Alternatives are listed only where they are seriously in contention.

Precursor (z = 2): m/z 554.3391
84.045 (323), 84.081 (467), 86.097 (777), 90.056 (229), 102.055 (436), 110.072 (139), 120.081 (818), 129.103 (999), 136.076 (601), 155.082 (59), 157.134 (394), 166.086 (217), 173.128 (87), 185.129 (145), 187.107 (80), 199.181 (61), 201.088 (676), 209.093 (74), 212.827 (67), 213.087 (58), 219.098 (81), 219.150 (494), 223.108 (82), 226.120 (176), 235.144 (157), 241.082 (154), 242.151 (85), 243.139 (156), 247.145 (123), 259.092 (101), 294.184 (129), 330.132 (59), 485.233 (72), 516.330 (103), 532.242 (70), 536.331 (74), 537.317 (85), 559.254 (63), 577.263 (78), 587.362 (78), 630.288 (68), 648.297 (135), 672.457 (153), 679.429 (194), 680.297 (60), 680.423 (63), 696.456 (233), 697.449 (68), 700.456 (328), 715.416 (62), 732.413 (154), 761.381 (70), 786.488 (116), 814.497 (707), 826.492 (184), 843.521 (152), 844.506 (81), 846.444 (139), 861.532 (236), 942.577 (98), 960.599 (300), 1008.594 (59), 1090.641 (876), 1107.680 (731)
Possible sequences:
* VFLRAINKF - 99%
Backbone bonds with an ion: 7 of 8; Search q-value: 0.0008; Protein match: Dedicator of cytokinesis protein 2 (DOCK2, Q92608); Residues: 999-1007; Protein's organism: Homo sapiens; Precursor neutral mass: 1106.664 Da; Residues whose order the peaks leave open: L3-R4
Interpreted peaks:
imm K-NH3	84.081
imm L/I	86.097
imm F	120.081
y1	166.086
a2	219.150
b2	247.145
y2	294.184
b4	516.330
b5	587.362
a6	672.457
b6	700.456
b7	814.497
y7-NH3	844.506
y7	861.532
b8	942.577
y8	1008.594

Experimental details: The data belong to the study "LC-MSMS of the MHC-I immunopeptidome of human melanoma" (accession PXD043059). The sample was obtained from Homo sapiens. Recorded for this sample: extract: MHC class I immunoprecipitated peptides. The workflow contained no protease digestion step. MS instrument: orbitrap.